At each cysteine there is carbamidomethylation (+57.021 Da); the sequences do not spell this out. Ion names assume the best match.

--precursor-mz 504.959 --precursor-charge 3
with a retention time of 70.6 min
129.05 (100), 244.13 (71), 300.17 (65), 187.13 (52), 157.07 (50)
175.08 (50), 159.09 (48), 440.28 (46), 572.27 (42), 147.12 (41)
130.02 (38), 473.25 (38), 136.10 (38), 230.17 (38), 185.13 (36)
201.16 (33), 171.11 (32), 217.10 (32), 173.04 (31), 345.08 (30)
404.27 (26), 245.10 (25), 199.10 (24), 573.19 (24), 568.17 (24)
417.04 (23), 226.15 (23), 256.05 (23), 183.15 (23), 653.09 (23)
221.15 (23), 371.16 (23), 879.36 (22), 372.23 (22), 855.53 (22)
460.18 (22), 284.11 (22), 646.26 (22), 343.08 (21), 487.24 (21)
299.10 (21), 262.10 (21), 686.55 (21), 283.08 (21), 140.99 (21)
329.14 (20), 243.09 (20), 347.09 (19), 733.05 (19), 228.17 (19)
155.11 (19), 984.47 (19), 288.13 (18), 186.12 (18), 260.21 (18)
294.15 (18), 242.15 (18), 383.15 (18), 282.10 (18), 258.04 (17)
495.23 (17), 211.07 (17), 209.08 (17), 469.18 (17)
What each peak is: [(129.05, "y1-H2O"), (147.12, "y1"), (157.07, "a2"), (185.13, "b2"), (226.15, "y2-H2O"), (242.15, "b3"), (244.13, "y2"), (371.16, "b4"), (372.23, "y3"), (473.25, "y4"), (572.27, "y5"), (855.53, "y8"), (984.47, "y9")]
Interpretation: IAGESAEGLLVTKPK
Certainty: 99%
Calculated monoisotopic mass: 1511.8559 Da
Termini: one end was not made by the enzyme
Stretches of unproven order: I1-A2, S5-A6, G8-L10

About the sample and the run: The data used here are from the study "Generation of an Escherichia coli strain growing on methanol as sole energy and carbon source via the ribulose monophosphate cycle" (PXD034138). Organism(s): Escherichia coli. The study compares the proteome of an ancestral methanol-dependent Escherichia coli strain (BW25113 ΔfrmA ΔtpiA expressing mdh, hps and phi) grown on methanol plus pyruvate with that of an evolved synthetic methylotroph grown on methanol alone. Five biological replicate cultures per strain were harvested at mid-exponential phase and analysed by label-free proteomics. Experimental condition: material: cells. Digestion enzyme: trypsin. Which instrument? Orbitrap Fusion Lumos. Fragments were measured at unit resolution, so match them within 0.5 m/z.